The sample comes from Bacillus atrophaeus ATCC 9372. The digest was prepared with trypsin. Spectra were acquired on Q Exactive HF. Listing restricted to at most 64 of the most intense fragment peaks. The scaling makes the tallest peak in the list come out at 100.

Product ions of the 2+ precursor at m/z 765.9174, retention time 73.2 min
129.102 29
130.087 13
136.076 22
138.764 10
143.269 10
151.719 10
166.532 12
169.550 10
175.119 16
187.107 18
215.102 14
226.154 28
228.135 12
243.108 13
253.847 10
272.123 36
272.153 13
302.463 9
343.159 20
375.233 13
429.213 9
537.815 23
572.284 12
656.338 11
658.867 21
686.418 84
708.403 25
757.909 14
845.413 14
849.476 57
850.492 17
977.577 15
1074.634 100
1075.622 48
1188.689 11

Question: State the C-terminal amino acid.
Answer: Arginine (R)

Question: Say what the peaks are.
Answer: 175.119 y_1 +R | 375.233 y_3 +SL | 686.418 y_6 +PTL | 849.476 y_7 +Y | 977.577 y_8 +K | 1074.634 y_9 +P | 537.815 y_9++ | 658.867 y_12++ +GAN | 708.403 y_13++ +V | 215.102 b_2 +DV | 272.123 b_3 +G | 343.159 b_4 +A | 845.413 b_8 | 187.107 a_2 | 226.154 int PK | 228.135 int VGA | 243.108 int GAN | 136.076 imm(Y)

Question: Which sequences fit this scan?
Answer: DVGANPKYPTLSLR [very high, 99%]

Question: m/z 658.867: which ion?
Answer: The peak at m/z 658.867 belongs to y_12++, i.e. the last 12 residues (GANPKYPTLSLR), charge 2+.